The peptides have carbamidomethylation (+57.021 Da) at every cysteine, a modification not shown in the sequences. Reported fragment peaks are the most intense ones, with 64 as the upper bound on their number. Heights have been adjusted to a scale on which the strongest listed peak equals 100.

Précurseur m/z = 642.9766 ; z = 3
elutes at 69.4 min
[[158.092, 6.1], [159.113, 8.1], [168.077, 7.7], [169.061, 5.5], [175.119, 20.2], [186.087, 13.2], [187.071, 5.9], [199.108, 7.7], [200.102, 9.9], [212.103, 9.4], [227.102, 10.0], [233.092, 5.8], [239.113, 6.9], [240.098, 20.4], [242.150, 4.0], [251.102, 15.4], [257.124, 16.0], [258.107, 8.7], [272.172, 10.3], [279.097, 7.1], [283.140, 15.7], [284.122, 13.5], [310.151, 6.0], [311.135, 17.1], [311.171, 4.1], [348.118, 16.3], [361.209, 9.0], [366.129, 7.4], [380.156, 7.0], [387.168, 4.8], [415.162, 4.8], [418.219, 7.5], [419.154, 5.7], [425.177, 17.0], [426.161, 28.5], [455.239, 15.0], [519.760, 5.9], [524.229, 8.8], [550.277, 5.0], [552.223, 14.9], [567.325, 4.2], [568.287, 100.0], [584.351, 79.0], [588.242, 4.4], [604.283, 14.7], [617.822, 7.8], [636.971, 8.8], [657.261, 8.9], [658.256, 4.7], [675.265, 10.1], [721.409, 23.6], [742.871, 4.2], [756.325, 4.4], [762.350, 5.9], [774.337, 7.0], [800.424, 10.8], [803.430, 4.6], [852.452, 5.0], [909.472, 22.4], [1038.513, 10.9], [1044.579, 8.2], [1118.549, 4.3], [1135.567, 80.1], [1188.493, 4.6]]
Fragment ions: 158.092 (a2); 168.077 (b2-H2O); 169.061 (b2-NH3); 175.119 (y1); 186.087 (b2); 187.071 (internal-AD); 199.108 (internal-PE-CO); 200.102 (internal-GAA); 212.103 (internal-PN); 227.102 (internal-PE); 233.092 (internal-YS-H2O); 239.113 (b3-H2O); 240.098 (b3-NH3); 251.102 (internal-YS); 257.124 (b3); 258.107 (internal-AAD); 279.097 (internal-DY); 284.122 (internal-PEG); 310.151 (b4-H2O); 311.135 (b4-NH3); 311.171 (internal-PNV); 348.118 (internal-DYS-H2O); 361.209 (y6^2); 366.129 (internal-DYS); 415.162 (internal-PEGM); 418.219 (y7-NH3^2); 425.177 (b5-H2O); 426.161 (b5-NH3); 455.239 (y8^2); 519.760 (y9^2); 552.223 (internal-PEGMH); 567.325 (y5-NH3); 568.287 (y10^2); 584.351 (y5); 588.242 (b6-H2O); 617.822 (y11^2); 636.971 (precursor-H2O^3); 721.409 (y6); 742.871 (y13^2); 774.337 (b8-H2O); 852.452 (y7); 909.472 (y8); 1038.513 (y9); 1118.549 (y10-NH3); 1135.567 (y10); 1188.493 (b12-H2O)
Potential peptides:
1) QGAADYSVPEGMHPNVVR (0.99)
Calculated mass: 1925.9054 Da
Error: +1.3 ppm
Matched intensity: 83%
Bond coverage: 11 of 17
Organism: Ruegeria pomeroyi
Neutral mass: 1925.908 Da

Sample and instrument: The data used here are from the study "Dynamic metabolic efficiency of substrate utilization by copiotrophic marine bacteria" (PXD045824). The study covers Alteromonas macleodii and Ruegeria pomeroyi DSS-3. The sample: strain: DSS-3; material: cells; medium: glucose + acetate. Peptides were generated by digestion with trypsin. Instrument used: Orbitrap Fusion.